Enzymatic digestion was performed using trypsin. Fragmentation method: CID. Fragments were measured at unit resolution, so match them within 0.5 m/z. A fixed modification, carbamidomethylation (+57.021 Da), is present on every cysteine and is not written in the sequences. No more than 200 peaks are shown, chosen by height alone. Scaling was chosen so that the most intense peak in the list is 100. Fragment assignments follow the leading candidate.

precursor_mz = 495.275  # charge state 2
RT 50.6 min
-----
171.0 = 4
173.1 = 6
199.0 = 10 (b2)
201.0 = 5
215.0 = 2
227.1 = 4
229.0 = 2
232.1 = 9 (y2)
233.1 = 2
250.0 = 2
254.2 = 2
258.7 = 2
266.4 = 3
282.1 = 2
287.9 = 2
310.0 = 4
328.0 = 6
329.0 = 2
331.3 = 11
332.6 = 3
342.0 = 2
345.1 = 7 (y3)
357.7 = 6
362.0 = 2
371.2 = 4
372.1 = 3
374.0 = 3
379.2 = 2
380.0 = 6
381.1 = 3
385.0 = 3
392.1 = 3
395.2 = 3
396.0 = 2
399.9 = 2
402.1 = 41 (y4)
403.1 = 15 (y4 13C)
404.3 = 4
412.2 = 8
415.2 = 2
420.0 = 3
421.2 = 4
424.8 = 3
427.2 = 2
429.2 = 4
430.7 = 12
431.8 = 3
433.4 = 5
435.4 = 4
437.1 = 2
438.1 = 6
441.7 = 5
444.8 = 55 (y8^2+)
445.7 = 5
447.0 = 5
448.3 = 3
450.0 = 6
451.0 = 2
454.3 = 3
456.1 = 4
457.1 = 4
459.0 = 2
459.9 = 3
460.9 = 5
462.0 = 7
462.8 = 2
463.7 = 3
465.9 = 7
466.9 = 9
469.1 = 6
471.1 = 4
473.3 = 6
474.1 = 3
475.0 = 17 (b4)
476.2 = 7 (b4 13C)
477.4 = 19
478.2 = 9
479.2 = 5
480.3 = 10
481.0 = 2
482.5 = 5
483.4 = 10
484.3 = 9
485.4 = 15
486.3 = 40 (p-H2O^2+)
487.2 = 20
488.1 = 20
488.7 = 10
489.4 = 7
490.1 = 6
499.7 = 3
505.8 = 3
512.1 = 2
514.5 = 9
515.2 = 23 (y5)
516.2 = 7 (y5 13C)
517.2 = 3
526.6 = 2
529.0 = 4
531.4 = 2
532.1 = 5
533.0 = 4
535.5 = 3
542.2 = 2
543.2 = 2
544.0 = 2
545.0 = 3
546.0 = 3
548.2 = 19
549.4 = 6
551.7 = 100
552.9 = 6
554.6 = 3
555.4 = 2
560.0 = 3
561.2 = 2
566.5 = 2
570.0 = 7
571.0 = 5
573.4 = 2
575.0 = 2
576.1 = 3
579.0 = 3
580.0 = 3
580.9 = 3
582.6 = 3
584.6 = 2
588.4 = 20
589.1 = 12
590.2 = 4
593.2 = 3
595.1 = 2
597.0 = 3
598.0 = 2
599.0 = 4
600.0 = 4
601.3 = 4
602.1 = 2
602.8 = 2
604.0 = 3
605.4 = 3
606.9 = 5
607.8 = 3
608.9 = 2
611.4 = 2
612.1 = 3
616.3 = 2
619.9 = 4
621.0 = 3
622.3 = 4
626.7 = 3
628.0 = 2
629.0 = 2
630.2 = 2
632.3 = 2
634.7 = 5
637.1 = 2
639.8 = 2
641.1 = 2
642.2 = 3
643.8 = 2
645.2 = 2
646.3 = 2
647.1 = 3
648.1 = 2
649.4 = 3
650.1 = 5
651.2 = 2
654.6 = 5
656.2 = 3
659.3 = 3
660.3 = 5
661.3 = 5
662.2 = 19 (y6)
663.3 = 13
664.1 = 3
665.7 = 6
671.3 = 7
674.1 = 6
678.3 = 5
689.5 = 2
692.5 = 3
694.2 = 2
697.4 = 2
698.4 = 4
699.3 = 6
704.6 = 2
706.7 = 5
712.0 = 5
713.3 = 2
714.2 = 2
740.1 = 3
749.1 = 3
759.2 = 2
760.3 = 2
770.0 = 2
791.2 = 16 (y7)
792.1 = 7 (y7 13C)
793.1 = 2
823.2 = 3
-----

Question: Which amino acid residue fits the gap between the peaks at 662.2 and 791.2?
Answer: The two peaks differ by 129.0; this matches glutamate (E), residue mass 129.0.

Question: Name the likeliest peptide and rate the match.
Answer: TPEFLGLGR [near certain, 99%]

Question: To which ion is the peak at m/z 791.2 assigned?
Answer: The peak at m/z 791.2 is assigned to y7, which represents the last 7 residues (EFLGLGR), charge 1+.

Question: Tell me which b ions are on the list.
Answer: b2 and b4.

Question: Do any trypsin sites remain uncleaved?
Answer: Zero.